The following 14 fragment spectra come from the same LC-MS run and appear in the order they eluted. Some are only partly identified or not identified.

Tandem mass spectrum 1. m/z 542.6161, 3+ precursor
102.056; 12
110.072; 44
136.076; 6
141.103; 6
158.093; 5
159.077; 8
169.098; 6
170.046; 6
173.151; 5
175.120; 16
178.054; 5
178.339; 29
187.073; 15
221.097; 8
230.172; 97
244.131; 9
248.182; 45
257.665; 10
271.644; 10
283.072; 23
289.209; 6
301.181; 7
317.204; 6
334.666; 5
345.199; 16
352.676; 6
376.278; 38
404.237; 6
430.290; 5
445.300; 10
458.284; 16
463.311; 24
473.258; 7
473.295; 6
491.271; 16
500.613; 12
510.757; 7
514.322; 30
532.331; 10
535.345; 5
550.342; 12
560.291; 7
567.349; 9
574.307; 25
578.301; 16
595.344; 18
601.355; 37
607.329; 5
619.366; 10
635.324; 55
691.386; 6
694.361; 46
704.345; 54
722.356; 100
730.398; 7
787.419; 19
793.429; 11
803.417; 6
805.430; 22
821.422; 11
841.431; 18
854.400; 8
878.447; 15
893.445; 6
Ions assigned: y1 (376.28), y2 (463.31), y3 (550.34), y4 (619.37), y6 (805.43), b1 (317.20), b2 (404.24), b3 (491.27), b4 (578.30), b5 (635.32), b6 (722.36), b7 (821.42), b8 (878.45), y2-H2O (445.30), y3-H2O (532.33), y4-H2O (601.36), y4-H2O++ (301.18), y5-H2O (730.40), y6-H2O (787.42), b3-H2O (473.26), b4-H2O (560.29), b6-H2O (704.35), b7-H2O (803.42), a1 (289.21), a5 (607.33), a6 (694.36), a7 (793.43), int(GE-CO) (159.08), int(GE) (187.07), int(GSV) (244.13), Imm-E (102.06), whole tag (230.17)
Suggested sequence: (tmt)-SSSSGSVGES(-h2o)SSK(tmt)
Conf.: weak, 40%
Competing matches: (tmt)-SSSSGSVGESS(-h2o)SK(tmt) (very weak, 35%); (tmt)-SSSSGSVGE(-h2o)SSSK(tmt) (very weak, 5%)
Protein: Keratin, type I cytoskeletal 10 (KRT10, P13645)
Organism: Homo sapiens
Measured neutral mass: 1624.826 Da

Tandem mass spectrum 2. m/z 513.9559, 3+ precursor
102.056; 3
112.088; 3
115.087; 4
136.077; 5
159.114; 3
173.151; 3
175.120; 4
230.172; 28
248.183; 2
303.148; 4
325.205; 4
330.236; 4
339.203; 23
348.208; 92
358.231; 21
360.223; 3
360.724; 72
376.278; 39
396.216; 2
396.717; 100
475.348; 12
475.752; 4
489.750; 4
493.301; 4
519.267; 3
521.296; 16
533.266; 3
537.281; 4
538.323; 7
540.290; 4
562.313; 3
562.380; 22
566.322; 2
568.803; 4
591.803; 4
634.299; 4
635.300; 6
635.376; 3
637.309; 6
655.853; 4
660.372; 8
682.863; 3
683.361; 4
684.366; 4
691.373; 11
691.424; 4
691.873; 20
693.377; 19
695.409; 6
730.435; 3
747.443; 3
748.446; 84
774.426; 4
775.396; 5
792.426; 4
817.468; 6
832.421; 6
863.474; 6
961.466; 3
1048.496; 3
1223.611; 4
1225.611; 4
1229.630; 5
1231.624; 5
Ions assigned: y1 (376.28), y2 (475.35), y3 (562.38), y4 (691.42), y5 (748.45), y6 (863.47), b1 (358.23), b2 (521.30), b3++ (339.20), b4 (792.43), b4++ (396.72), b6++ (489.75), b7++ (533.27), y5-H2O (730.44), b3-NH3 (660.37), b4-NH3 (775.40), b5-NH3 (832.42), b6-NH3 (961.47), b7-NH3 (1048.50), a1 (330.24), a2 (493.30), Imm-E (102.06), Imm-R-NH3 (112.09), Imm-Y (136.08), whole tag (230.17)
Suggested sequence: (tmt)-QYRN(deam)GESVK(tmt)
Conf.: very strong, 99%
Modified residues: a TMT 6/10/11-plex tag on the N-terminus, deamidation on N4 and a TMT 6/10/11-plex tag on K9
Molecular formula: C61[13C]8H112N16[15N]2O21
Monoisotopic mass: 1538.8459 Da
Measured neutral mass: 1538.846 Da

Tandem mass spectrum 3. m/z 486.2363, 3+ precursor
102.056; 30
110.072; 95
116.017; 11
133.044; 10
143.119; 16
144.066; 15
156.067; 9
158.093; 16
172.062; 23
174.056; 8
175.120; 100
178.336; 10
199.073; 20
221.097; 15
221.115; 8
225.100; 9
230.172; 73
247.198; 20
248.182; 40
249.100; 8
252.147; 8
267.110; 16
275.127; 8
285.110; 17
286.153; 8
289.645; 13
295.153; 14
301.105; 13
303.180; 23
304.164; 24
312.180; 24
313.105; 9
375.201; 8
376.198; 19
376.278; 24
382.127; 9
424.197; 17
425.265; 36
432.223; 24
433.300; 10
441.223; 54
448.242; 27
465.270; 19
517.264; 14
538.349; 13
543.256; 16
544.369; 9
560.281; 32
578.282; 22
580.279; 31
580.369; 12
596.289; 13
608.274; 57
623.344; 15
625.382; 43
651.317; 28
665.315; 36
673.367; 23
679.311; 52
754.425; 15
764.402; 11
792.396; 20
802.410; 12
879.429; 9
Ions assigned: y1 (175.12), y2 (304.16), y3 (441.22), y3++ (221.12), y4 (578.28), y4++ (289.65), y5 (665.32), b1 (448.24), b2 (608.27), b3 (679.31), b4 (792.40), b5 (879.43), y1-NH3 (158.09), y2-H2O (286.15), y3-NH3 (424.20), a2 (580.28), a3 (651.32), a4 (764.40), int(SH) (225.10), int(HE-H2O) (249.10), int(HE) (267.11), int(HH) (275.13), Imm-E (102.06), Imm-H (110.07), Imm-C(cam) (133.04), whole tag (230.17)
Suggested sequence: (tmt)-W(diox)C(cam)ALSHHER
Conf.: strong, 90%
Modified residues: a TMT 6/10/11-plex tag on the N-terminus, dioxidation on W1 and carbamidomethylation on C2
Molecular formula: C59[13C]4H94N19[15N]O18S
Monoisotopic mass: 1455.6880 Da
Protein: Serotransferrin (TF, P02787)
Organism: Homo sapiens
Measured neutral mass: 1455.687 Da

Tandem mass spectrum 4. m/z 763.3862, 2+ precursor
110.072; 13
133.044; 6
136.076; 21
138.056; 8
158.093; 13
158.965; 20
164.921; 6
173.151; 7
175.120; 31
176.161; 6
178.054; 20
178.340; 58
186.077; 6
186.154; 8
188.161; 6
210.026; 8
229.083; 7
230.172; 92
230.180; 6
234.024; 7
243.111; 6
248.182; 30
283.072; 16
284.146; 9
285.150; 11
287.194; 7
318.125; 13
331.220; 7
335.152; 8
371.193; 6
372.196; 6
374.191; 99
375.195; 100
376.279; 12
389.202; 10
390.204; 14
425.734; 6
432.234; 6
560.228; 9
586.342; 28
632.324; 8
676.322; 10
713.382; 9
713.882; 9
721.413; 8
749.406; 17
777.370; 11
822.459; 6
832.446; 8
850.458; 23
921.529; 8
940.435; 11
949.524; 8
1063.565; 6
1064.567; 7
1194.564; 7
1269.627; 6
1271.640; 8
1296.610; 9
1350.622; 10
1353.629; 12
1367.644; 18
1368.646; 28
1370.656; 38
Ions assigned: y1 (175.12), y2 (335.15), y5 (676.32), y6 (777.37), y7 (940.44), b2 (586.34), b3 (749.41), b4 (850.46), b4++ (425.73), b5 (949.52), b6 (1063.57), y1-NH3 (158.09), y2-NH3 (318.13), y4-NH3 (560.23), b4-H2O (832.45), a3 (721.41), a4 (822.46), a5 (921.53), Imm-C(cam) (133.04), Imm-Y (136.08), whole tag (230.17), b6 13C (1064.57)
Suggested sequence: (tmt)-QK(succ)YTVNQC(cam)R
Conf.: strong, 90%
Modified residues: a TMT 6/10/11-plex tag on the N-terminus, succinylation on K2 and carbamidomethylation on C8
Molecular formula: C61[13C]4H105N18[15N]O21S
Monoisotopic mass: 1524.7558 Da
Protein: Ceruloplasmin (CP, P00450)
Organism: Homo sapiens
Measured neutral mass: 1524.758 Da

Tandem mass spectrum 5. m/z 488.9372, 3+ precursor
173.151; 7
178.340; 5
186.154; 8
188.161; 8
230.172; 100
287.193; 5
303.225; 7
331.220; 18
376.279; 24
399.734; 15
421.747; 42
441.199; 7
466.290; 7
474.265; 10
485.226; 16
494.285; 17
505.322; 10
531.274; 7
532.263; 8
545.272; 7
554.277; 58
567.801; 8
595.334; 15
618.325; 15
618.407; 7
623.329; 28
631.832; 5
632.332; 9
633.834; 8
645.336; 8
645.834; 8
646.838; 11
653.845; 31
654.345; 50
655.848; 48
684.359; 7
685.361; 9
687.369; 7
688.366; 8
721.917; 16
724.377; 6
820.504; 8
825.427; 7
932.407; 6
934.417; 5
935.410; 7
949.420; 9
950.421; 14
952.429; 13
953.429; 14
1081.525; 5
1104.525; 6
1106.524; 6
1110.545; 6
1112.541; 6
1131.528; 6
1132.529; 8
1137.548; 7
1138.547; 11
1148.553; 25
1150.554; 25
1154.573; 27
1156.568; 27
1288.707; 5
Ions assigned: y1 (376.28), y5++ (421.75), y7++ (567.80), b1 (331.22), b2 (494.29), b3 (623.33), b4 (724.38), b5 (825.43), a1 (303.23), a2 (466.29), a3 (595.33), whole tag (230.17)
Suggested sequence: (tmt)-TYETTLEK(tmt) + a sodium ion in place of a proton (+21.982 Da) (site open)
Conf.: strong, 90%
Protein: Albumin (ALB, P02768)
Organism: Homo sapiens
Measured neutral mass: 1463.790 Da

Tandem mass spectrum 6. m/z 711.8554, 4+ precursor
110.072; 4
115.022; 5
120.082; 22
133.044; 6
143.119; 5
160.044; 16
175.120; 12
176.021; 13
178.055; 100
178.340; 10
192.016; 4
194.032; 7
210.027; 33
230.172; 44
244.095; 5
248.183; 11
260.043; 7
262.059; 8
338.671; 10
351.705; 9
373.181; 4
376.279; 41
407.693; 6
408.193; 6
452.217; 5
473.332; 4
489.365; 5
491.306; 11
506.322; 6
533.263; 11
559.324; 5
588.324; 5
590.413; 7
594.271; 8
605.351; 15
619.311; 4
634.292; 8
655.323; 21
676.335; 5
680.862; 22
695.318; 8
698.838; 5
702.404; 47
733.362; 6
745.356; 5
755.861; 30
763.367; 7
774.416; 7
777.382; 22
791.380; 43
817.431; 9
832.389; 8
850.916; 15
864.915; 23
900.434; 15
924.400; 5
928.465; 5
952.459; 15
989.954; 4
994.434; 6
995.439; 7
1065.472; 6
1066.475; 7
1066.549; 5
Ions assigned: y1 (376.28), y2 (491.31), y3 (605.35), y4 (702.40), y4++ (351.71), y5 (817.43), b3 (533.26), b8++ (655.32), b9++ (698.84), b11++ (755.86), b12++ (791.38), b13++ (864.92), b14++ (900.43), y3-NH3 (588.32), y6-NH3 (928.47), Imm-F (120.08), Imm-C(cam) (133.04), whole tag (230.17)
Suggested sequence: (tmt)-GMDSC(cam)K(tmt)GDSGGAFAVQDPNDK(tmt) at M+1
Conf.: very strong, 99%
Modified residues: a TMT 6/10/11-plex tag on the N-terminus, carbamidomethylation on C5, a TMT 6/10/11-plex tag on K6 and a TMT 6/10/11-plex tag on K21
Molecular formula: C110[13C]12H194N29[15N]3O41S2
Monoisotopic mass: 2842.3834 Da
Protein: Complement C1s subcomponent (C1S, P09871)
Organism: Homo sapiens
Measured neutral mass: 2843.392 Da (M+1 peak)

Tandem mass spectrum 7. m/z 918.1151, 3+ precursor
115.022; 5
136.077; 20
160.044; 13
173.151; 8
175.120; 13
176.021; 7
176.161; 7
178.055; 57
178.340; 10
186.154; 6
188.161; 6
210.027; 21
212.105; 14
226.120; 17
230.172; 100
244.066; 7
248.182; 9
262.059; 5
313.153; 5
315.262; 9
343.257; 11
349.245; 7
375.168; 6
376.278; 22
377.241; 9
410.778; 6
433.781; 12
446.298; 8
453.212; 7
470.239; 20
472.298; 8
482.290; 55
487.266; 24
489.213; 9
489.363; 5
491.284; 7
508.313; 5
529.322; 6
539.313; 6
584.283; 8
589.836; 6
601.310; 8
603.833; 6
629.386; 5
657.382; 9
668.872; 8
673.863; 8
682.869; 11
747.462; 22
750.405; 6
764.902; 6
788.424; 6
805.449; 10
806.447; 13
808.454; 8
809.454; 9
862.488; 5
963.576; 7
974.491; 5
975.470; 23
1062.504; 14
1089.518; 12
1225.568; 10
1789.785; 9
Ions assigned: y1 (175.12), y4 (487.27), y5 (601.31), y8 (975.47), y9 (1062.50), y10 (1225.57), y15 (1789.79), b1 (377.24), b2 (491.28), b4 (963.58), b4++ (482.29), b5++ (539.31), b6++ (603.83), b8++ (682.87), y4-NH3 (470.24), y5-NH3 (584.28), b8-H2O++ (673.86), a1 (349.25), int(PQS) (313.15), int(PNY) (375.17), int(PNYN) (489.21), Imm-Y (136.08), whole tag (230.17)
Suggested sequence: (tmt)-FNK(tmt)N(deam)NEGTYYSPNYNPQSR
Conf.: very strong, 98%
Modified residues: a TMT 6/10/11-plex tag on the N-terminus, a TMT 6/10/11-plex tag on K3 and deamidation on N4
Molecular formula: C116[13C]8H180N30[15N]2O39
Monoisotopic mass: 2751.3295 Da
Protein: Ceruloplasmin (CP, P00450)
Organism: Homo sapiens
Measured neutral mass: 2751.323 Da

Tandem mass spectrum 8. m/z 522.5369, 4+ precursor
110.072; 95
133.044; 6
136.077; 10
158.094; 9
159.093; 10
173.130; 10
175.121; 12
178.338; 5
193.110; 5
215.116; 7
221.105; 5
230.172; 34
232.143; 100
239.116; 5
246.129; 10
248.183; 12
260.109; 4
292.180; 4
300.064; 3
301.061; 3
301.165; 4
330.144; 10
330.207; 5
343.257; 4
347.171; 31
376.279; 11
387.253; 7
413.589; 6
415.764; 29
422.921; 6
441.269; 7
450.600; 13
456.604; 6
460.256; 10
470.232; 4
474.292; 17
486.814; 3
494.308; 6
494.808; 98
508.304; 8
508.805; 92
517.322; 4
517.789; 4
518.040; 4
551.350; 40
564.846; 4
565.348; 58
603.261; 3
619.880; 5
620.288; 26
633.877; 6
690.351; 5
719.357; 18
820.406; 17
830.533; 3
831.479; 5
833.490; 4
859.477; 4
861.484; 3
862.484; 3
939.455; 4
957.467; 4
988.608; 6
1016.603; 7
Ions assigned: y1 (175.12), y2 (232.14), y3 (347.17), y4 (460.26), y5 (620.29), y6 (719.36), y7 (820.41), y8 (957.47), b3++ (387.25), b4++ (415.76), b5 (1016.60), b5++ (508.81), b6++ (565.35), b7++ (633.88), b7+++ (422.92), b8+++ (456.60), y1-NH3 (158.09), y2-NH3 (215.12), y3-NH3 (330.14), y5-NH3 (603.26), y8-H2O (939.46), y8-H2O++ (470.23), b11-H2O++ (861.48), a5 (988.61), precursor-H2O++++ (517.79), precursor-NH3++++ (518.04), int(HT-H2O) (221.11), int(HT) (239.12), int(VC(cam)) (260.11), Imm-H (110.07), Imm-C(cam) (133.04), Imm-W (159.09), whole tag (230.17)
Suggested sequence: (tmt)-GK(tmt)EGWIHTVC(cam)IN(deam)GR at M+1
Conf.: strong, 90%
Modified residues: a TMT 6/10/11-plex tag on the N-terminus, a TMT 6/10/11-plex tag on K2, carbamidomethylation on C10 and deamidation on N12
Molecular formula: C86[13C]8H150N24[15N]2O25S
Monoisotopic mass: 2085.1195 Da
Protein: Complement factor H (CFH, P08603)
Organism: Homo sapiens
Measured neutral mass: 2086.118 Da (M+1 peak)

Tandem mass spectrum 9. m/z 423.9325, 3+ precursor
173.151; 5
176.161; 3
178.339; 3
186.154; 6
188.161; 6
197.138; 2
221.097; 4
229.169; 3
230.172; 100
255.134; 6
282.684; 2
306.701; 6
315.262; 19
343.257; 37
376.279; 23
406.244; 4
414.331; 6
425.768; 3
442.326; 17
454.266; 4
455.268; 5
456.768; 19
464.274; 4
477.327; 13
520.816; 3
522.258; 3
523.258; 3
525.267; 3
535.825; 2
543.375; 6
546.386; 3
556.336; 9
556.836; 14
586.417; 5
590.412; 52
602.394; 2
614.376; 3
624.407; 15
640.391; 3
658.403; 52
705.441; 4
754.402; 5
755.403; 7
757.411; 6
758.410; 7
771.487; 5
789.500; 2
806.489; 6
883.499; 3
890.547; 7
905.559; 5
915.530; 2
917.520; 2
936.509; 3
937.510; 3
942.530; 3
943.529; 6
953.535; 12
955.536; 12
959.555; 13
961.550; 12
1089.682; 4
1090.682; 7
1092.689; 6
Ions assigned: y1 (376.28), y2 (477.33), y3 (590.41), y6++ (464.27), b1 (343.26), b2 (442.33), b3 (543.38), y6-H2O++ (455.27), a1 (315.26), a2 (414.33), whole tag (230.17)
Suggested sequence: (tmt)-LVTDLTK(tmt) + a sodium ion in place of a proton (+21.982 Da) (site open)
Conf.: strong, 90%
Measured neutral mass: 1268.776 Da

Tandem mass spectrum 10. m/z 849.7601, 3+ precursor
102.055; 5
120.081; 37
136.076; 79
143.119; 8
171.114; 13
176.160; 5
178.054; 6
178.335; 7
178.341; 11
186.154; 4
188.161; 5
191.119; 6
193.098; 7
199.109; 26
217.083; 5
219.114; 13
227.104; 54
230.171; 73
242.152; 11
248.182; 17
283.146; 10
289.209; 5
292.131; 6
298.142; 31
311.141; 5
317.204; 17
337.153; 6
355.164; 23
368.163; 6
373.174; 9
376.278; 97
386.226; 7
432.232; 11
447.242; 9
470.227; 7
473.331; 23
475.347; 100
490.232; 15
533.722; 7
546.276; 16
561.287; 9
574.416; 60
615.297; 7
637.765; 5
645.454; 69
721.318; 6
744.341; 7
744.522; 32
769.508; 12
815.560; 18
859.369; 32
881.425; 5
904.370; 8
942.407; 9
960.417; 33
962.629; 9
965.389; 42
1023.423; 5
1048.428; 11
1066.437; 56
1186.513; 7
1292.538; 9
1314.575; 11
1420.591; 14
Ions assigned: y1 (376.28), y2 (475.35), y3 (574.42), y4 (645.45), b1 (317.20), b2 (432.23), b3 (546.28), a1 (289.21), int(AGY) (292.13), int(PEA) (298.14), int(PEAG) (355.16), int(GYF) (368.16), Imm-E (102.06), Imm-F (120.08), Imm-Y (136.08), whole tag (230.17)
Suggested sequence: (tmt)-SDNC(cam)EDTPEAGYFAIAVVK(tmt) at M+3
Conf.: moderate, 65%
Measured neutral mass: 2546.258 Da (M+3 peak)

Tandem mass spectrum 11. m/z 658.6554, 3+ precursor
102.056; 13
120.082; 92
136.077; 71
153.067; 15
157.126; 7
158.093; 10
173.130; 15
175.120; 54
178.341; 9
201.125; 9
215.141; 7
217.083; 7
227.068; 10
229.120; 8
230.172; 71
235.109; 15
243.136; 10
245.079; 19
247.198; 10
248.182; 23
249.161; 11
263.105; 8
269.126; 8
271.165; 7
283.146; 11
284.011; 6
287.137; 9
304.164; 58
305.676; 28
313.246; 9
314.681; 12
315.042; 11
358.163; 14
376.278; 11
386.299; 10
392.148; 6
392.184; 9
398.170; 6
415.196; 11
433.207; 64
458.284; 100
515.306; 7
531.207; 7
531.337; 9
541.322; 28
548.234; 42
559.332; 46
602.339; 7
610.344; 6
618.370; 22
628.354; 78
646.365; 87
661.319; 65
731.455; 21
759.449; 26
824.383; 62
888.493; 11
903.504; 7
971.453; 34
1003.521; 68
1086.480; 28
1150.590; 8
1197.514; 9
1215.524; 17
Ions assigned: y1 (175.12), y2 (304.16), y3 (433.21), y4 (548.23), y5 (661.32), y6 (824.38), y7 (971.45), y8 (1086.48), y9 (1215.52), b1 (458.28), b2 (559.33), b3 (646.37), b4 (759.45), b5 (888.49), b6 (1003.52), b7 (1150.59), y1-NH3 (158.09), y2-NH3 (287.14), y3-H2O (415.20), y4-NH3 (531.21), y9-H2O (1197.51), b2-H2O (541.32), b2-H2O++ (271.17), b3-H2O (628.35), b3-H2O++ (314.68), a2 (531.34), a3 (618.37), a4 (731.46), int(SL-CO) (173.13), int(SL) (201.13), int(LE-CO) (215.14), int(ED-CO) (217.08), int(ED-H2O) (227.07), int(LD) (229.12), int(DF-CO) (235.11), int(LE) (243.14), int(ED) (245.08), int(DF) (263.11), int(LED) (358.16), int(EDF) (392.15), int(YLD) (392.18), Imm-E (102.06), Imm-F (120.08), Imm-Y (136.08), whole tag (230.17)
Suggested sequence: (tmt)-K(succ)TSLEDFYLDEER
Conf.: strong, 90%
Modified residues: a TMT 6/10/11-plex tag on the N-terminus and succinylation on K1
Molecular formula: C84[13C]4H133N18[15N]O32
Monoisotopic mass: 1972.9469 Da
Measured neutral mass: 1972.944 Da

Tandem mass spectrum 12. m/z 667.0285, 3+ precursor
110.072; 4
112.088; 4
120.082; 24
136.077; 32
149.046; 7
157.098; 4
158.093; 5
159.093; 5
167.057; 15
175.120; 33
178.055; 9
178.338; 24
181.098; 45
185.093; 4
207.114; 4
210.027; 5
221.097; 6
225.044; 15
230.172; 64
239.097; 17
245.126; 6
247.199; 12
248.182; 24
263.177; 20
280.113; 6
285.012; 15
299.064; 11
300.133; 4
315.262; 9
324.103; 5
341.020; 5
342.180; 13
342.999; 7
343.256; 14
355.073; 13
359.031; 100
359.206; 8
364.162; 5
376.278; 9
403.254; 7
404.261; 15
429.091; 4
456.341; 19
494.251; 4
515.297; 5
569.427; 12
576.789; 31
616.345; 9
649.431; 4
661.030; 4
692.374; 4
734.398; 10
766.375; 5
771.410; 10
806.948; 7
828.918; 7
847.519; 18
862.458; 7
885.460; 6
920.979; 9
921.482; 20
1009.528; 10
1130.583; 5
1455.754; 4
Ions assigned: y1 (175.12), y3 (359.21), y5 (515.30), y6 (616.35), y11++ (576.79), y15++ (828.92), b1 (343.26), b2 (456.34), b3 (569.43), b5 (847.52), y1-NH3 (158.09), y2-NH3 (245.13), y3-NH3 (342.18), a1 (315.26), precursor-H2O+++ (661.03), Imm-R-NH3 (112.09), Imm-Y (136.08), whole tag (230.17)
Suggested sequence: (tmt)-LLIYDASNLETGVPSR plus a sodium ion in place of a proton (+21.982 Da), site not determined
Conf.: strong, 90%
Protein: Immunoglobulin kappa variable 1-33 (IGKV1-33, P01594)
Organism: Homo sapiens
Measured neutral mass: 1998.064 Da

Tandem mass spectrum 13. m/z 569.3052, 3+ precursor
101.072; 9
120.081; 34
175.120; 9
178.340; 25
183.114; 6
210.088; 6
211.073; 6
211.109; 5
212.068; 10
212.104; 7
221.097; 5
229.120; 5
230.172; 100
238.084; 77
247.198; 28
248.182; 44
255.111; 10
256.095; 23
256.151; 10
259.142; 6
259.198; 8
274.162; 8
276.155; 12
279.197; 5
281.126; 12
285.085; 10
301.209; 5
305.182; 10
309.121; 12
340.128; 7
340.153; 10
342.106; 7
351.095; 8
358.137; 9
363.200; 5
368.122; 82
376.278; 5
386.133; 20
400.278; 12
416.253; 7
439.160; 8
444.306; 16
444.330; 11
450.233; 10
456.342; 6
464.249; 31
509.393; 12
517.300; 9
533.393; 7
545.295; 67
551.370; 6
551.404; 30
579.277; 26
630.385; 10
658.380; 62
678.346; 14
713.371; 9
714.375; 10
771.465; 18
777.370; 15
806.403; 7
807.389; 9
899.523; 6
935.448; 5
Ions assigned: y1 (175.12), y3 (363.20), y4 (464.25), y5 (579.28), y6 (678.35), y7 (807.39), y8 (935.45), b1 (416.25), b2 (545.30), b3 (658.38), b4 (771.47), b5 (899.52), y2-NH3 (259.14), a2 (517.30), a3 (630.39), Imm-Q (101.07), whole tag (230.17)
Suggested sequence: (tmt)-WELLQQ(deam)VDTSTR
Conf.: strong, 90%
Competing matches: (tmt)-WELLQQVDTSTR at M+1 (very weak, 5%); (tmt)-WELLQ(deam)QVDTSTR (very weak, 5%)
Modified residues: a TMT 6/10/11-plex tag on the N-terminus and deamidation on Q6
Molecular formula: C72[13C]4H121N18[15N]O25
Monoisotopic mass: 1704.8886 Da
Measured neutral mass: 1704.894 Da

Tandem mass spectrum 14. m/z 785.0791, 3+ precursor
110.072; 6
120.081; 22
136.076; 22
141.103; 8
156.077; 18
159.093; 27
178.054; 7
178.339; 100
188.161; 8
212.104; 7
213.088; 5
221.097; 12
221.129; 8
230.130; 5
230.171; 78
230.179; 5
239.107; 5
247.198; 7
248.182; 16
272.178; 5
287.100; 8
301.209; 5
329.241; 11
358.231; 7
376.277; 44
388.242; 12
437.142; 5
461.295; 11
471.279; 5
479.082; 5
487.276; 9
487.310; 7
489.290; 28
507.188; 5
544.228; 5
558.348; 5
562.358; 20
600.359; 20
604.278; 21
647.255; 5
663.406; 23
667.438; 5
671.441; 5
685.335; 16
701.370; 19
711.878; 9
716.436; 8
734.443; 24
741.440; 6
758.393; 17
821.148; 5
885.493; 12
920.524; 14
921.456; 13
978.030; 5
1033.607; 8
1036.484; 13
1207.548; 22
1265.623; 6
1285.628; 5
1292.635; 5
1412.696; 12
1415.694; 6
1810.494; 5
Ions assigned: y1 (376.28), y2 (562.36), y3 (663.41), y4 (734.44), y5 (920.52), y6 (1033.61), b1 (301.21), b2 (388.24), b3 (489.29), b5 (701.37), b6 (758.39), b7 (921.46), b8 (1036.48), b10 (1207.55), y4-H2O (716.44), b3-H2O (471.28), a3 (461.30), int(DNG) (287.10), Imm-Y (136.08), Imm-W (159.09), whole tag (230.17)
Suggested sequence: (tmt)-ASTPN(deam)GYDNGIIWATWK(tmt)
Conf.: very strong, 98%
Modified residues: a TMT 6/10/11-plex tag on the N-terminus, deamidation on N5 and a TMT 6/10/11-plex tag on K17
Molecular formula: C103[13C]8H163N23[15N]2O31
Monoisotopic mass: 2352.2156 Da
Protein: Fibrinogen gamma chain (FGG, P02679)
Organism: Homo sapiens
Measured neutral mass: 2352.215 Da

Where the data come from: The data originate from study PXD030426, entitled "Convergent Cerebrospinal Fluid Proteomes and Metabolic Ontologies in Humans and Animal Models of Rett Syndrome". Species in the dataset: Homo sapiens and Rattus norvegicus. The study compares proteomes of wild type and Mecp2 knockout rat cortex, hippocampus and cerebrospinal fluid at postnatal day 25, cerebrospinal fluid of Rett syndrome patients before and after recombinant IGF-1 treatment, and LUHMES neurons carrying Mecp2 knockout or disease-associated point mutations. Tissue and cell samples were TMT-labelled; cerebrospinal fluid was measured label-free. Only two TMT pooled runs are deposited here. Tissue lysed in 8 M urea Tris buffer with protease and phosphatase inhibitors, trypsin digested overnight, TMT labelled and pooled; analysed on Orbitrap Fusion Lumos. enzyme=trypsin. Instrument: Orbitrap Fusion Lumos, HCD.